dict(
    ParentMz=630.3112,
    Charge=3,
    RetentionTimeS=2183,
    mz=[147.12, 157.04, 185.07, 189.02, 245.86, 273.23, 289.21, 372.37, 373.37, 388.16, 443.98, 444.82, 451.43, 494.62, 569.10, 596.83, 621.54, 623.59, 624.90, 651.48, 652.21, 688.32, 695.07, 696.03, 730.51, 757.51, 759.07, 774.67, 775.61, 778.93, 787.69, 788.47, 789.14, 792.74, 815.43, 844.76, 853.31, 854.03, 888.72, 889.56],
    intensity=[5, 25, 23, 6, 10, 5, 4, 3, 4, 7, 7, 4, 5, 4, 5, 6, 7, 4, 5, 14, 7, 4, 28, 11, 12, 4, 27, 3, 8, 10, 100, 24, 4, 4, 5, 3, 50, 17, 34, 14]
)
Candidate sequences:
1. IAMGGASGGGDEAREINGVK	99%
Calculated monoisotopic mass: 1887.9109 Da
Precursor error: +0.5 ppm
Explained intensity: 64%
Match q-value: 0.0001
From protein: Alanine--tRNA ligase (alaS, A9W5Y4)
Organism: Methylorubrum extorquens
Neutral mass: 1887.912 Da
Order not fixed by the main ion series: G8-A13, R14-G18
Assigned peaks: {"y1": 147.12, "a2": 157.04, "b2": 185.07, "y2": 245.86, "y13 2+": 651.48, "y14 2+": 695.07, "y15 2+": 730.51, "b10 or y16 2+": 759.07, "y17 2+": 787.69, "y7": 815.43, "y18 2+": 853.31, "y19 2+": 888.72}

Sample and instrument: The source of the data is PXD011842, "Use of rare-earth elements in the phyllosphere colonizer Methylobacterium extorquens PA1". The sample was sourced from Methylorubrum extorquens PA1. Protein cleavage by trypsin. The instrument was Orbitrap Fusion, and the fragmentation method was HCD. Low-resolution MS/MS; allow 0.5 m/z on fragment masses.